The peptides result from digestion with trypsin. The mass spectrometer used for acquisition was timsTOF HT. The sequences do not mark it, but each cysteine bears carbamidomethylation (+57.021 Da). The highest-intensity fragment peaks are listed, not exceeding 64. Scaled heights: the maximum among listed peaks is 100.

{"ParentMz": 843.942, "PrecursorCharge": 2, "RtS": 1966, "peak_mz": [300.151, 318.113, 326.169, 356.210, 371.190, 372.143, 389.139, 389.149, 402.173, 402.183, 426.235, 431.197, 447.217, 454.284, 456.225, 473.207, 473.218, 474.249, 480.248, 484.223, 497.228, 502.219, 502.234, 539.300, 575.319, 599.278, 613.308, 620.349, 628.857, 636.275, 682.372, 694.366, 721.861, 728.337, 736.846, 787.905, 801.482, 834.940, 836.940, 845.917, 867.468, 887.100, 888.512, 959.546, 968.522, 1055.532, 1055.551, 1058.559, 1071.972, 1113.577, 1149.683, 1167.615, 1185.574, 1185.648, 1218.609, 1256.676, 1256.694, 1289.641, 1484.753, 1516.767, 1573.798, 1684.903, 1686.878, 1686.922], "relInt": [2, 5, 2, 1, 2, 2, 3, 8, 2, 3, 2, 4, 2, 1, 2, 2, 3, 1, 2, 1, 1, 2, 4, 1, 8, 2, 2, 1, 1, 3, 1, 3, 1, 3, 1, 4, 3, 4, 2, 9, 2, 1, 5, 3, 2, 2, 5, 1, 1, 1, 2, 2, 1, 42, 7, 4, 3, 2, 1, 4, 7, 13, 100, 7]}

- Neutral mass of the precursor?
  1685.869 Da; that is (m/z − 1.00728) times 2.

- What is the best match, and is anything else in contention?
  IGEMAPEASLIKQDGK
Assignment confidence: very high, 99%
Runners-up: none in contention

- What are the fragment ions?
  * 447.22 = y4
* 575.32 = y5
* 801.48 = y7
* 888.51 = y8
* 959.55 = y9
* 1185.65 = y11
* 1256.68 = y12
* 628.86 = y12++
* 694.37 = y13++
* 1516.77 = y14
* 1573.80 = y15
* 300.15 = b3
* 431.20 = b4
* 502.23 = b5
* 599.28 = b6
* 728.34 = b7
* 1167.62 = y11-H2O
* 484.22 = b5-H2O
* 834.94 = precursor-H2O++
* 1686.88 = precursor
* 318.11 = int. GEM
* 389.15 = int. GEMA

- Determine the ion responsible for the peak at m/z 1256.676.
  The peak at m/z 1256.676 comes from y12, that is, the last 12 residues (APEASLIKQDGK), charge 1+.